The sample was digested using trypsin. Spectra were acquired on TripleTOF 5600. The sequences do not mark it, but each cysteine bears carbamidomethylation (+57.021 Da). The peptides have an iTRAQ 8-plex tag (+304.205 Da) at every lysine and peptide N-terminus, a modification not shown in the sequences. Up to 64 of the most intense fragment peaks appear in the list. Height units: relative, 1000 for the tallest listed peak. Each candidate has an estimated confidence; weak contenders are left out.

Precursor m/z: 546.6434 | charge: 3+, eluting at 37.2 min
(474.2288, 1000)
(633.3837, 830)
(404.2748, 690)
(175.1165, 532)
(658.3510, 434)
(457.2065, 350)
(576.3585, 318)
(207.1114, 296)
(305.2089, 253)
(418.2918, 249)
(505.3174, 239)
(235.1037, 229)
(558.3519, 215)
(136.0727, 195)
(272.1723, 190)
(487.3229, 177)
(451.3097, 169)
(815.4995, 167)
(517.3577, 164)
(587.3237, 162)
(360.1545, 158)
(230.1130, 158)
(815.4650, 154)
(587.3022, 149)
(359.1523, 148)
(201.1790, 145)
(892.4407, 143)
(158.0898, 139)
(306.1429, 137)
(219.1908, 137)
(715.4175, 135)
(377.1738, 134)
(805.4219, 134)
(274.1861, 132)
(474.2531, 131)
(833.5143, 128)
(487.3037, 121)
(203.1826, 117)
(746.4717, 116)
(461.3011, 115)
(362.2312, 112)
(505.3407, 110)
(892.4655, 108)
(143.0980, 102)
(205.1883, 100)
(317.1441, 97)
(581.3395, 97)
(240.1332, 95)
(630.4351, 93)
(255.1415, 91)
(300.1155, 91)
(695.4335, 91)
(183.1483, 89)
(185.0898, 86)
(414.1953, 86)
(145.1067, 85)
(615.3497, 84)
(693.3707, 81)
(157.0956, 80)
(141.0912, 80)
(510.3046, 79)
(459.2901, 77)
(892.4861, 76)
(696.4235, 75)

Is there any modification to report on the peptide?
No reportable modification.

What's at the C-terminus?
The residue is arginine (R).

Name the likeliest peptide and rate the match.
VTAGISFAIPSDR
Estimated probability: 99%
Alternative assignments: nothing close

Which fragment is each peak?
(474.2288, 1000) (y4)
(633.3837, 830) (b4)
(404.2748, 690) (b1)
(175.1165, 532) (y1)
(658.3510, 434) (y6)
(457.2065, 350) (y4-NH3)
(576.3585, 318) (b3)
(207.1114, 296) (unassigned)
(305.2089, 253) (tag ion)
(418.2918, 249) (unassigned)
(505.3174, 239) (unassigned)
(235.1037, 229) (unassigned)
(558.3519, 215) (b3-H2O)
(136.0727, 195) (unassigned)
(272.1723, 190) (unassigned)
(487.3229, 177) (b2-H2O)
(451.3097, 169) (unassigned)
(815.4995, 167) (b6-H2O)
(517.3577, 164) (unassigned)
(587.3237, 162) (y5)
(360.1545, 158) (y3-NH3)
(230.1130, 158) (int(TAG))
(815.4650, 154) (unassigned)
(587.3022, 149) (unassigned)
(359.1523, 148) (unassigned)
(201.1790, 145) (unassigned)
(892.4407, 143) (y8)
(158.0898, 139) (y1-NH3)
(306.1429, 137) (int(SFA))
(219.1908, 137) (unassigned)
(715.4175, 135) (unassigned)
(377.1738, 134) (y3)
(805.4219, 134) (y7)
(274.1861, 132) (unassigned)
(474.2531, 131) (unassigned)
(833.5143, 128) (b6)
(487.3037, 121) (unassigned)
(203.1826, 117) (unassigned)
(746.4717, 116) (b5)
(461.3011, 115) (unassigned)
(362.2312, 112) (unassigned)
(505.3407, 110) (unassigned)
(892.4655, 108) (unassigned)
(143.0980, 102) (unassigned)
(205.1883, 100) (unassigned)
(317.1441, 97) (unassigned)
(581.3395, 97) (unassigned)
(240.1332, 95) (unassigned)
(630.4351, 93) (unassigned)
(255.1415, 91) (unassigned)
(300.1155, 91) (int(PSD))
(695.4335, 91) (unassigned)
(183.1483, 89) (unassigned)
(185.0898, 86) (int(PS))
(414.1953, 86) (unassigned)
(145.1067, 85) (unassigned)
(615.3497, 84) (unassigned)
(693.3707, 81) (unassigned)
(157.0956, 80) (int(PS-CO))
(141.0912, 80) (unassigned)
(510.3046, 79) (unassigned)
(459.2901, 77) (unassigned)
(892.4861, 76) (unassigned)
(696.4235, 75) (unassigned)

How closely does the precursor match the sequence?
Against the calculated m/z of 546.6437, the error is -0.5 ppm.

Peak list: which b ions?
b1, b3, b4, b5 and b6.

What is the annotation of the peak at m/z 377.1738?
m/z 377.1738: y3, the last 3 residues (SDR), charge 1+.